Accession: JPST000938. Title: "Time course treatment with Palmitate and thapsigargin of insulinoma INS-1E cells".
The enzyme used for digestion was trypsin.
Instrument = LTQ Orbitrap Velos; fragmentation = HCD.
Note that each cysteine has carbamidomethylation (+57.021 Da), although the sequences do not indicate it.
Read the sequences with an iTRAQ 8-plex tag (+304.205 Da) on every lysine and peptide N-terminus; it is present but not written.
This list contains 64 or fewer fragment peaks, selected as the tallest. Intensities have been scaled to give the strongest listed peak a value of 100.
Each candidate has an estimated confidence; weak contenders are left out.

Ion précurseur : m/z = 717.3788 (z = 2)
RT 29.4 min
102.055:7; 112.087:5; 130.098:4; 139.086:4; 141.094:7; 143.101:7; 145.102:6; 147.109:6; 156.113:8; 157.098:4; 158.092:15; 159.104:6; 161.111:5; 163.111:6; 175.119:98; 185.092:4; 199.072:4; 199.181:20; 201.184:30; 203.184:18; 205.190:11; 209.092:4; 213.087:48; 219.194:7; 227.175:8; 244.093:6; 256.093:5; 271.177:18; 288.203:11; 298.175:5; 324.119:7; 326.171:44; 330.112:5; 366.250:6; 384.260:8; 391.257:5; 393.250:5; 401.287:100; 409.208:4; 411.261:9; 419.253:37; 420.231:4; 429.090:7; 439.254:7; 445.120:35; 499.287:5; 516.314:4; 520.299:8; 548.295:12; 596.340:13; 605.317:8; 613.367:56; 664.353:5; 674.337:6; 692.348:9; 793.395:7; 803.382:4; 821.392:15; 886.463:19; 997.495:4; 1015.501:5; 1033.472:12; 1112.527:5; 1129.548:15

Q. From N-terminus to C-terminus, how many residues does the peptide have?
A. 10 residues in total.

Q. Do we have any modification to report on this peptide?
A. The answer is no.

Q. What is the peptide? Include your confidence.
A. NEGSEPDLIR
Est. probability: 99%

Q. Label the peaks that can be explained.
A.
Imm-E 102.06
Imm-R-17 112.09
y1-17 158.09
y1 175.12
internal PD-28 185.09
internal LI-28 199.18
internal PD 213.09
internal LI 227.18
y2-17 271.18
y2 288.20
internal PDL 326.17
y3-17 384.26
a1 391.26
y3 401.29
b1 419.25
internal PDLI 439.25
y4-17 499.29
y4 516.31
a2 520.30
b2 548.30
y5-17 596.34
b3 605.32
y5 613.37
a4 664.35
b4-18 674.34
b4 692.35
a5 793.40
b5-18 803.38
b5 821.39
y8 886.46
y9-18 997.50
y9 1015.50
b7 1033.47

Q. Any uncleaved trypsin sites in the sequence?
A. No missed sites.

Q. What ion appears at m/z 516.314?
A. The ion y4 accounts for m/z 516.314: the last 4 residues (DLIR), charge 1+.